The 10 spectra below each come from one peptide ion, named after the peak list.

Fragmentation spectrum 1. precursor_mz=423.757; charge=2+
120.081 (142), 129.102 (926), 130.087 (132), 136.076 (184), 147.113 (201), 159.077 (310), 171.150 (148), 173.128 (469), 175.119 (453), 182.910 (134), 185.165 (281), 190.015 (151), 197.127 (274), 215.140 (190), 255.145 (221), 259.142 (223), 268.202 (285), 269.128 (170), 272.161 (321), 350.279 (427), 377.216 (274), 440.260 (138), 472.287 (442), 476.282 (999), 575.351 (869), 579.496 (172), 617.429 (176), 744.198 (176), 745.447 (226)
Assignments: y1 +R = 175.119, y3 +TT = 377.216, y4 +V = 476.282, y5 +V = 575.351, y7 +GL = 745.447, b2 +TG = 159.077, b3 +L = 272.161, y2-NH3 = 259.142
Proposed peptides:
#1 TGLVVTTR - 99%
Formula: C36H67N11O12; Backbone bonds with an ion: 6 of 7

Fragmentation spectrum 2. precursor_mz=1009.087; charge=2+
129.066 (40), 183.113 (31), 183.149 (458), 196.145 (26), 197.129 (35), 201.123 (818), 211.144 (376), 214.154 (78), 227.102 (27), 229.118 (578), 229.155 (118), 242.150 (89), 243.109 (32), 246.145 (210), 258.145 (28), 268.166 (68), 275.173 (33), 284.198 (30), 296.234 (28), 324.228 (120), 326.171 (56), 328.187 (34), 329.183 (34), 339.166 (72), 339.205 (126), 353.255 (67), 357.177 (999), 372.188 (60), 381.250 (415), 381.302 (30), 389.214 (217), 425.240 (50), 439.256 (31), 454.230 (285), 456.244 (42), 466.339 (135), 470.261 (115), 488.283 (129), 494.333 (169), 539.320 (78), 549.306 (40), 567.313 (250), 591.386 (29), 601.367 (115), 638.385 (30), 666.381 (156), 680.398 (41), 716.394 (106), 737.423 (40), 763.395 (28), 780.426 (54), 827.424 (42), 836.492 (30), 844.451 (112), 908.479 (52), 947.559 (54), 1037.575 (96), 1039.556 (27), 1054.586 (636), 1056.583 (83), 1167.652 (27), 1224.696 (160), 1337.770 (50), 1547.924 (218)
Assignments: y2 +QK = 275.173, y3 +N = 389.214, y4 +V = 488.283, y5 +L = 601.367, y6 +D = 716.394, y7 +Q = 844.451, y9 +PI = 1054.586, y11 +GI = 1224.696, y12 +I = 1337.770, y14 +PI = 1547.924, b2 +DL = 229.118, b3 +Q = 357.177, b4 +I = 470.261, b5 +P = 567.313, b6 +I = 680.398, y2-NH3 = 258.145, y3-NH3 = 372.188, y7-NH3 = 827.424, b3-H2O = 339.166, b5-H2O = 549.306, a2 = 201.123, a3 = 329.183, a5 = 539.320, internal-IP-CO = 183.149, internal-IP = 211.144, internal-LQ-CO = 214.154, internal-LQ = 242.150, internal-NQ = 243.109, internal-GIP = 268.166, internal-IIG = 284.198, internal-IPI = 324.228, internal-DLV = 328.187, internal-QIP = 339.205, internal-PIIG = 381.250, internal-PIQD = 454.230, internal-QDLV = 456.244, internal-PIIGI = 494.333, internal-PIIGIP = 591.386, internal-PIQDLV = 666.381
Proposed peptides:
#1 DLQIPIIGIPIQDLVNQK - 99%
Formula: C92H157N23O27; Backbone bonds with an ion: 13 of 17

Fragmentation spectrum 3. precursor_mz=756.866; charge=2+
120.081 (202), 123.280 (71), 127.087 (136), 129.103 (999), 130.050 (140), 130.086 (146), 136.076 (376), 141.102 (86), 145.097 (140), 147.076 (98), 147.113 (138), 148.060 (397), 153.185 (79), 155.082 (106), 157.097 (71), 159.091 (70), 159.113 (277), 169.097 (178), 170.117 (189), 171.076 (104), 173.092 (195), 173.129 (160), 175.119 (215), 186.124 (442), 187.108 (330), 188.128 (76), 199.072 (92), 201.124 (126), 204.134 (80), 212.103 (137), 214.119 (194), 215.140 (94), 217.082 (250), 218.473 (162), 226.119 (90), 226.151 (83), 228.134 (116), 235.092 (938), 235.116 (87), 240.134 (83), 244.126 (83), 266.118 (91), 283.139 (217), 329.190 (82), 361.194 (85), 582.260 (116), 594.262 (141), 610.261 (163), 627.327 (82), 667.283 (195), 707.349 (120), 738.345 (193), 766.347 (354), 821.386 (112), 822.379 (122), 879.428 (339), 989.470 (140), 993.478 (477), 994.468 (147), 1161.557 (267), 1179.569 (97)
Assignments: y1 +E = 148.060, y2 +S = 235.092, b2 +AT = 173.092, b7 = 610.261, b8 +G = 667.283, b9 +V = 766.347, b10 +I = 879.428, b11 +N = 993.478, b13 +VS = 1179.569, y1-H2O = 130.050, y2-H2O = 217.082, b2-H2O = 155.082, b13-H2O = 1161.557, a2 = 145.097, a7 = 582.260
Proposed peptides:
#1 ATDGGAHGVINVSVSE - 99%
Formula: C62H101N19O25; Backbone bonds with an ion: 9 of 15

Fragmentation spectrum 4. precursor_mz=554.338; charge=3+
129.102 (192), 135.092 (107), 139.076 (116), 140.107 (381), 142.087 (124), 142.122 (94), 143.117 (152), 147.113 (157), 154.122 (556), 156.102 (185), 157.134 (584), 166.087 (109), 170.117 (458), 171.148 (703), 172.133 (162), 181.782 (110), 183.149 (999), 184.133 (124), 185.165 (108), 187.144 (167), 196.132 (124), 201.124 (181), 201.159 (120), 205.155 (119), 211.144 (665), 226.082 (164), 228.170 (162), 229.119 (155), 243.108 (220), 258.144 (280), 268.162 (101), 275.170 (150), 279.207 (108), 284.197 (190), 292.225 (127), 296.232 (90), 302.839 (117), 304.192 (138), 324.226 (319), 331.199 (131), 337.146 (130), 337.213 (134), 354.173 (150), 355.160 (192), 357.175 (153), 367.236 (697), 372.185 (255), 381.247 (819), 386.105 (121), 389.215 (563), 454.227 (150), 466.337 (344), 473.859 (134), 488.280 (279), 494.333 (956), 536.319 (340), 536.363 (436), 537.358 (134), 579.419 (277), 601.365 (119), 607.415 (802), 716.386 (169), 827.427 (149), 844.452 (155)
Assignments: y1 +K = 147.113, y2 +Q = 275.170, y3 +N = 389.215, y4 +V = 488.280, y5 +L = 601.365, y6 +D = 716.386, y7 +Q = 844.452, b2 +IP = 211.144, b3 +I = 324.226, b5 +IG = 494.333, b6 +I = 607.415, y1-H2O = 129.102, y2-NH3 = 258.144, y3-NH3 = 372.185, y7-NH3 = 827.427, a2 = 183.149, a3 = 296.232, a5 = 466.337, a6 = 579.419, internal-IIG = 284.197, internal-IQD = 357.175, internal-PIIG = 381.247, internal-PIQD = 454.227
Proposed peptides:
#1 IPIIGIPIQDLVNQK - 99%
Formula: C77H133N19O21; Backbone bonds with an ion: 11 of 14

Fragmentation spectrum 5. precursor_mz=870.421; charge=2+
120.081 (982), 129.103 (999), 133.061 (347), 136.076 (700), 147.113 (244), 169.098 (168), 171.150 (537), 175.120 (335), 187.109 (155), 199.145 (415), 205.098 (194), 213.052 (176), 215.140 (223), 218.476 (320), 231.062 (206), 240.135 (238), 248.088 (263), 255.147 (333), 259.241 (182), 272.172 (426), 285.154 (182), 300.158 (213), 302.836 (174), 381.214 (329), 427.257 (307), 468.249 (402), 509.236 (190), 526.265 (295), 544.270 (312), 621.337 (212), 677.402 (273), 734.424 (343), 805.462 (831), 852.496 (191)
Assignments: y1 +N = 133.061, y2 +D = 248.088, b2 +VV = 199.145, b4 +ID = 427.257, b6 +LH = 677.402, b7 +G = 734.424, b8 +A = 805.462, y2-NH3 = 231.062, a2 = 171.150, immonium F = 120.081
Proposed peptides:
#1 VVIDLHGAPGSQNGFDN - 90%
Formula: C75H114N22O26; Backbone bonds with an ion: 7 of 16

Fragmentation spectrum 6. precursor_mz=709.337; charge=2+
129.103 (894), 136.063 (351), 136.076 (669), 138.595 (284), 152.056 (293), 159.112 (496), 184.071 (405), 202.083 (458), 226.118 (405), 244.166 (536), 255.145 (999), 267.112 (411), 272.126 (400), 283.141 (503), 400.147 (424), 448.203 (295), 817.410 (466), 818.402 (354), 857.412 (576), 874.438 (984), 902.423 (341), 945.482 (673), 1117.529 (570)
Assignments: y8 = 817.410, y9 +G = 874.438, y10 +A = 945.482, y12 +GD = 1117.529, b3 +GGS = 202.083, y9-NH3 = 857.412, b3-H2O = 184.071, b4-H2O = 283.141, internal-VGD = 272.126
Proposed peptides:
#1 GGSVGDAGGASDRVVN - 90%
Formula: C55H92N20O24; Backbone bonds with an ion: 5 of 15

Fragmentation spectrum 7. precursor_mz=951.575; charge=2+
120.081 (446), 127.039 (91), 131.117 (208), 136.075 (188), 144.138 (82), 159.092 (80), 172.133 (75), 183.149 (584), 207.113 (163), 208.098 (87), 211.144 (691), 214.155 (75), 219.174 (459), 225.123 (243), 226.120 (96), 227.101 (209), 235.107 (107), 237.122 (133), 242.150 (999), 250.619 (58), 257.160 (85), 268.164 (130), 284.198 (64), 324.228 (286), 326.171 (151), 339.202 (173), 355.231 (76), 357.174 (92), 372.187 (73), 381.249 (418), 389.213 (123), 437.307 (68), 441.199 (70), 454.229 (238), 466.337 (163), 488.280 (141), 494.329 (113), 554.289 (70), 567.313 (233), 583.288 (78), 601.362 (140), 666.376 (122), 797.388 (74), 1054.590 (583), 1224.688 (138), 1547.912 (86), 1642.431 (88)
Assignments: y3 +NQK = 389.213, y4 +V = 488.280, y5 +L = 601.362, y9 = 1054.590, y11 +GI = 1224.688, y14 +PII = 1547.912, b2 +LQ = 242.150, b3 +I = 355.231, y2-H2O = 257.160, y3-NH3 = 372.187, b2-NH3 = 225.123, a2 = 214.155, internal-GIP = 268.164, internal-IIG = 284.198, internal-IPI = 324.228, internal-QIP = 339.202, internal-IQD = 357.174, internal-PIIG = 381.249, internal-IPII = 437.307, internal-PIQD = 454.229, internal-PIIGI = 494.329, internal-PIQDL = 567.313, internal-PIQDLV = 666.376
Proposed peptides:
#1 LQIPIIGIPIQDLVNQK - 90%
Formula: C88H152N22O24; Backbone bonds with an ion: 7 of 16

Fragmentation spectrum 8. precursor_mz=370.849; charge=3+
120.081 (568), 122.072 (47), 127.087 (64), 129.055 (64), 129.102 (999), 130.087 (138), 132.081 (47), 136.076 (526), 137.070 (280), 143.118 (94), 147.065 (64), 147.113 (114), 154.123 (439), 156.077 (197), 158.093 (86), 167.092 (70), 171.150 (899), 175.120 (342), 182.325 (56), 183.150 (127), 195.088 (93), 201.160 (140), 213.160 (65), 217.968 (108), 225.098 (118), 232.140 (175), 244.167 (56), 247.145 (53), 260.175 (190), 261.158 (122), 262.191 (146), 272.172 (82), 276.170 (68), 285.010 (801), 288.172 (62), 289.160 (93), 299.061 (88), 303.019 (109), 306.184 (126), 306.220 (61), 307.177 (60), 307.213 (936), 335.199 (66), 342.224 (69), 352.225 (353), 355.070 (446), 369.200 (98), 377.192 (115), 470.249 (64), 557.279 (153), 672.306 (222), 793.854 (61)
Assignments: y1 +R = 175.120, y2 +G = 232.140, y3 +H = 369.200, y4 +T = 470.249, y5 +S = 557.279, y6 +D = 672.306, b2 +FK = 276.170, y1-NH3 = 158.093, immonium F = 120.081, immonium Y = 136.076
Proposed peptides:
#1 FKYDSTHGR - 98%
Formula: C49H71N15O15; Backbone bonds with an ion: 7 of 8

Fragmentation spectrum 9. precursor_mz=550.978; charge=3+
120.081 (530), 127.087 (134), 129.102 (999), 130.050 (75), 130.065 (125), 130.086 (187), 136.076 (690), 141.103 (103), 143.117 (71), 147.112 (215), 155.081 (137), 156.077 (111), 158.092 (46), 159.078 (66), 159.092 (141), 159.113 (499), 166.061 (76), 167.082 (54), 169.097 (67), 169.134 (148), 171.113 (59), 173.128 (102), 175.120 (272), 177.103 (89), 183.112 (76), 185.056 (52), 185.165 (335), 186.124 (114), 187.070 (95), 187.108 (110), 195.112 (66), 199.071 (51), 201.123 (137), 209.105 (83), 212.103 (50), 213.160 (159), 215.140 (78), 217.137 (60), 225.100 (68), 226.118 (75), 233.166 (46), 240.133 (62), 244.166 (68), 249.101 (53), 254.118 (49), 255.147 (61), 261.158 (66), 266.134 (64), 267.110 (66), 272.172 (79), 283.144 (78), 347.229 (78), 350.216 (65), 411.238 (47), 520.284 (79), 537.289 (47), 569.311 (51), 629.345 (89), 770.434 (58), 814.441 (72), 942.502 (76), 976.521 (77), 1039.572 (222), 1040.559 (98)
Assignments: y1 +R = 175.120, y2 +P = 272.172, y6 = 629.345, y8 +GK = 814.441, y10 +GA = 942.502, y11 +P = 1039.572, y11(2+) = 520.284, b2 +IV = 213.160, y1-NH3 = 158.092, y2-NH3 = 255.147, a2 = 185.165
Proposed peptides:
#1 IVLMGPPGAGKGTQAPR with an M+1 precursor - 85%
#2 none of these - 15%
Formula: C72H124N22O20S; Backbone bonds with an ion: 7 of 16

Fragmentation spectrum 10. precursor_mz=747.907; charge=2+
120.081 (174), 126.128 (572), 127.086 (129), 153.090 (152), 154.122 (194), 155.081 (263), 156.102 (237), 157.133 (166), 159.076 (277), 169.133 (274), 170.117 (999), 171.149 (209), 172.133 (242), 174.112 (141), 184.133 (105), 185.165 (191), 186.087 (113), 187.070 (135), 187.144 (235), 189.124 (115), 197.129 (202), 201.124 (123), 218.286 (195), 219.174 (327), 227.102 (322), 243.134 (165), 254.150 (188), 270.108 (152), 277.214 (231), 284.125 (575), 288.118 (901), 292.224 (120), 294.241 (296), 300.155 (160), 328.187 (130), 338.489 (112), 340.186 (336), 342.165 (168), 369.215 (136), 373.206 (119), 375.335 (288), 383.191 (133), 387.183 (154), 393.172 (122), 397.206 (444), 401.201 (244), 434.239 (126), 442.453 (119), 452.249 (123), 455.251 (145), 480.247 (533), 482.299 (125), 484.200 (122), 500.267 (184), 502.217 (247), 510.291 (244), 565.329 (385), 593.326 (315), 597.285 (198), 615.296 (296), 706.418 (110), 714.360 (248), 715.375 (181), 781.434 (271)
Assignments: y2 +LG = 189.124, y8 = 781.434, b2 +TG = 159.076, b3 +E = 288.118, b4 +I = 401.201, b5 +V = 500.267, b6 +D = 615.296, b7 +V = 714.360, y5-H2O = 510.291, b3-H2O = 270.108, b4-H2O = 383.191, b6-H2O = 597.285, a4 = 373.206, internal-PVG = 254.150, internal-GPE = 284.125, internal-GEI = 300.155, internal-IVD = 328.187, internal-PEL = 340.186, internal-GPEL = 397.206, internal-PVGPEL = 593.326
Proposed peptides:
#1 TGEIVDVPVGPELLG - 99%
Formula: C67H111N15O23; Backbone bonds with an ion: 7 of 14

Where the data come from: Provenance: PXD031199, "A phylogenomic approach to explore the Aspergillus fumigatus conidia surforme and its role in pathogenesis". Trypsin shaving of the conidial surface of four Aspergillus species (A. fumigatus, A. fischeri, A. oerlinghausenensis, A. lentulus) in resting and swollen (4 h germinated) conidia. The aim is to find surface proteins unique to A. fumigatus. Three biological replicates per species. Protein cleavage by trypsin. Data were collected on Q Exactive HF.